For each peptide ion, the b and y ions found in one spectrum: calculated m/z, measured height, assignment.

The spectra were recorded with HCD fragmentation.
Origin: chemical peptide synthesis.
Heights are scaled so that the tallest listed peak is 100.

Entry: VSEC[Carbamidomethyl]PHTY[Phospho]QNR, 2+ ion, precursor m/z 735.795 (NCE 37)
175.119	20	y1
187.108	10	b2
289.162	6	y2
316.150	5	b3
417.220	7	y3
449.682	39	y6(2+)
498.208	49	y7(2+)
642.745	4	y9(2+)
660.250	28	y4
686.261	15	y10(2+)
761.298	66	y5
898.357	33	y6
995.409	100	y7

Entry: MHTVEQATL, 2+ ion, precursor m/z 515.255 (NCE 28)
132.102	51	y1
233.150	85	y2
269.107	46	b2
299.636	2	b5(2+)
304.187	3	y3
363.666	28	b6(2+)
370.154	17	b3
399.184	18	b7(2+)
449.708	25	b8(2+)
469.223	13	b4
598.265	34	b5
726.324	64	b6
797.361	100	b7
898.409	28	b8

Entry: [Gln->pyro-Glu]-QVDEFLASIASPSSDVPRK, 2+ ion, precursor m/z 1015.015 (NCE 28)
147.113	4	y1
303.214	2	y2
326.135	9	b3
400.267	31	y3
455.177	63	b4
499.335	30	y4
578.820	1	y11(2+)
602.246	100	b5
614.362	3	y5
622.336	3	y12(2+)
657.854	7	y13(2+)
701.394	3	y6
714.396	8	y14(2+)
715.330	67	b6
786.367	37	b7
787.930	5	y15(2+)
788.426	8	y7
852.452	5	y16(2+)
873.399	11	b8
885.479	56	y8
909.965	2	y17(2+)
972.511	48	y9
986.483	2	b9
1043.548	68	y10
1057.520	7	b10
1144.552	2	b11
1156.632	17	y11
1243.664	36	y12
1314.701	27	y13
1427.785	8	y14
1574.854	1	y15

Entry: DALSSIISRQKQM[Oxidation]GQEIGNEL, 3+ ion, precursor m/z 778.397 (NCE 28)
132.102	71	y1
187.071	100	b2
261.145	21	y2
300.155	71	b3
387.187	36	b4
474.219	7	b5
545.293	14	y5
587.304	14	b6
817.402	29	y14(2+)
830.428	29	b15(2+)
873.944	36	y15(2+)
894.949	57	b16(2+)
930.486	29	y16(2+)
951.491	43	b17(2+)
974.002	29	y17(2+)
980.002	29	b18(2+)
1017.518	93	y18(2+)
1037.023	79	b19(2+)
1074.060	21	y19(2+)
1101.545	43	b20(2+)

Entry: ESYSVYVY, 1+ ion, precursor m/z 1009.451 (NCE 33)
182.081	15	y1
217.082	22	b2
281.150	19	y2
380.145	42	b3
444.213	100	y3
467.177	26	b4
566.246	21	b5
729.309	7	b6

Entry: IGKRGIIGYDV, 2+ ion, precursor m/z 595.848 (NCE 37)
118.086	37	y1
171.113	12	b2
233.113	100	y2
313.211	8	b6(2+)
369.753	13	b7(2+)
396.177	5	y3
398.264	6	b8(2+)
455.309	15	b4
479.795	11	b9(2+)
512.330	19	b5
537.309	45	b10(2+)
539.306	2	y10(2+)
566.282	1	y5
625.414	66	b6
738.498	40	b7
795.520	50	b8
892.489	3	y8
958.583	22	b9
1020.584	2	y9
1073.610	34	b10
1077.605	13	y10

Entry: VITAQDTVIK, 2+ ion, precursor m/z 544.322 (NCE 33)
147.113	8	y1
213.160	29	b2
260.197	8	y2
314.207	5	b3
352.203	1	y6(2+)
359.265	5	y3
438.245	1	y8(2+)
460.313	11	y4
575.340	10	y5
703.398	19	y6
729.378	3	b7
774.436	23	y7
875.483	100	y8
988.567	6	y9

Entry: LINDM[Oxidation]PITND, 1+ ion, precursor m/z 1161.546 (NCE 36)
227.175	76	b2
248.088	28	y2
341.218	25	b3
349.135	75	y3
456.245	100	b4
559.272	74	y5
603.281	14	b5
700.333	3	b6

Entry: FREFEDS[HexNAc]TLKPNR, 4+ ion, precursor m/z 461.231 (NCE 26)
175.119	6	y1
257.658	5	y4(2+)
314.200	14	y5(2+)
355.169	5	b5(2+)
364.724	8	y6(2+)
386.215	100	y3
412.682	7	b6(2+)
433.219	5	b3
514.310	35	y4
567.293	6	y8(2+)
580.288	18	b4
627.394	27	y5
709.330	16	b5
824.357	53	b6

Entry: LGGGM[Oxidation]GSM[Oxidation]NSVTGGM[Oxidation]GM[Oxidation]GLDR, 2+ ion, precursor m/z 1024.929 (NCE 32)
171.113	2	b2
175.119	41	y1
285.156	6	b4
290.146	22	y2
403.230	7	y3
432.191	12	b5
460.251	38	y4
489.213	2	b6
576.245	7	b7
607.287	8	y5
664.308	35	y6
723.280	6	b8
809.337	2	y16(2+)
811.344	10	y7
837.323	15	b9
868.365	19	y8
882.855	2	y17(2+)
924.355	12	b10
925.387	72	y9
939.876	5	y19(2+)
1023.423	7	b11
1026.434	100	y10
1124.471	3	b12
1125.503	26	y11
1212.535	20	y12
1326.578	17	y13
1473.613	6	y14
1560.645	3	y15
1617.667	6	y16